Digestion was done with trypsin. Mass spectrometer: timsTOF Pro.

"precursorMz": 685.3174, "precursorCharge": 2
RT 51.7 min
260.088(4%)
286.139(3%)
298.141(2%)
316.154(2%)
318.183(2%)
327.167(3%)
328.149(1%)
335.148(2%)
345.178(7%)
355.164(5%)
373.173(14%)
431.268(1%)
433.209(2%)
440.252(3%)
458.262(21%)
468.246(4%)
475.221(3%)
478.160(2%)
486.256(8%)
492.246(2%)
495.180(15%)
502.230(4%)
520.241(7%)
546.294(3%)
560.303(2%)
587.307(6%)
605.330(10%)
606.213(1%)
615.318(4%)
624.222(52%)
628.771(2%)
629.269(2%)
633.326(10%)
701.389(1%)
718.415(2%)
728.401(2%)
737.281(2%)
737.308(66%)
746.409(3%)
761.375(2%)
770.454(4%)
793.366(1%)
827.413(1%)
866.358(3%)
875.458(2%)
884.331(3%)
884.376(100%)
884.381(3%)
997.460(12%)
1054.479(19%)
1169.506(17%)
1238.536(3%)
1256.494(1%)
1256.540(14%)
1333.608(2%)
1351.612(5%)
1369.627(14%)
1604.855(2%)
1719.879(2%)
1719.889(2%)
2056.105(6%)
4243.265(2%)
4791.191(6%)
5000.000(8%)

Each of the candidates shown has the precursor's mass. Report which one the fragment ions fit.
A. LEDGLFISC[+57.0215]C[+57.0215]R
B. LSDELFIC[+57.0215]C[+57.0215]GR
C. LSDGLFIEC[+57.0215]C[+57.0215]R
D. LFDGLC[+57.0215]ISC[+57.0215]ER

Final answer: C, LSDGLFIEC[+57.0215]C[+57.0215]R. Matched fragment ions of the b and y series: 5 for A, 5 for B, 16 for C and 4 for D.

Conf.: 99%
Explained peaks: internal SDG at 260.088 | internal DGL at 286.139 | b3-H2O at 298.141 | b3 at 316.154 | internal GLF at 318.183 | y2 at 335.148 | a4 at 345.178 | b4-H2O at 355.164 | b4 at 373.173 | internal GLFI at 431.268 | internal DGLF at 433.209 | a5 at 458.262 | b5-H2O at 468.246 | b5 at 486.256 | y3 at 495.180 | a6 at 605.330 | y4-H2O at 606.213 | b6-H2O at 615.318 | y4 at 624.222 | y10++ at 628.771 | y10++ M+1 at 629.269 | b6 at 633.326 | a7 at 718.415 | b7-H2O at 728.401 | y5 at 737.308 | b7 at 746.409 | y6-H2O at 866.358 | b8 at 875.458 | y6 at 884.376 | y7 at 997.460 | y8 at 1054.479 | y9 at 1169.506 | y10-H2O at 1238.536 | y10 at 1256.540 | precursor at 1369.627